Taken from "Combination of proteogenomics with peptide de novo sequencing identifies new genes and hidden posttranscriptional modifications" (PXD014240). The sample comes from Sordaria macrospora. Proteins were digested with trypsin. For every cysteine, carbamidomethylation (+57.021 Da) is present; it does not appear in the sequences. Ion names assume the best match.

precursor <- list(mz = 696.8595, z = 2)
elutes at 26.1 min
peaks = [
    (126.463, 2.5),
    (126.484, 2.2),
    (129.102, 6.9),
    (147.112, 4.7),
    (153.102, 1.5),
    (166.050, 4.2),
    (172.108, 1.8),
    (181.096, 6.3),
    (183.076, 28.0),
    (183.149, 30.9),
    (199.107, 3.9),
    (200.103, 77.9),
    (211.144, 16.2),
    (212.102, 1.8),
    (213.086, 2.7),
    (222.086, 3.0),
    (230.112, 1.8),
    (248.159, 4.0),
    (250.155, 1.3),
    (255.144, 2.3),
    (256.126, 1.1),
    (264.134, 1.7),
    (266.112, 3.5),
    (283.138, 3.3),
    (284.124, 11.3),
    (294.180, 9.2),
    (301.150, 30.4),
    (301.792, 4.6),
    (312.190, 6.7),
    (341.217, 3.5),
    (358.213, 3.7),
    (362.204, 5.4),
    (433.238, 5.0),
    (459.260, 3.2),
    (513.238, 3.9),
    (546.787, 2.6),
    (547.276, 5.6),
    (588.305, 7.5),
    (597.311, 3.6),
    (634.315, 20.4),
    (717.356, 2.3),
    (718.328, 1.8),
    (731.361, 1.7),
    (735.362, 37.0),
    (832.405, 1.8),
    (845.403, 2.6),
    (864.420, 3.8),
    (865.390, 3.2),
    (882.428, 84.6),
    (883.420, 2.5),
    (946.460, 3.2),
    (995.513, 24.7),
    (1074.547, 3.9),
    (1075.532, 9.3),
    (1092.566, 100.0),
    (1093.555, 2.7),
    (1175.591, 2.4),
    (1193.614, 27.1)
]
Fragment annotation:
y(1) +K	147.11
y(2) +T	248.16
y(3) +N	362.20
y(4) +A	433.24
y(6) +SN	634.32
y(7) +T	735.36
y(8) +F	882.43
y(9) +I	995.51
y(10) +P	1092.57
y(10)++	546.79
y(11) +T	1193.61
y(11)++	597.31
b(2) +AQ	200.10
b(3) +T	301.15
y(1)-H2O	129.10
y(7)-H2O	717.36
y(8)-H2O	864.42
y(10)-H2O	1074.55
y(10)-NH3	1075.53
y(11)-H2O++	588.31
b(2)-NH3	183.08
b(3)-H2O	283.14
b(3)-NH3	284.12
a(2)	172.11
int TP-H2O	181.10
int PI-CO	183.15
int TP	199.11
int PI	211.14
int QT-H2O	212.10
int QT	230.11
int TPI-H2O	294.18
int TPI	312.19
int PIF	358.21
int TPIF	459.26
Peptide call: AQTPIFTSNANTK, 99%
Molecular formula: C60H97N17O21; Monoisotopic mass: 1391.7045 Da; Error: -0.0 ppm; Bond coverage: 10 of 12; Protein's organism: Sordaria macrospora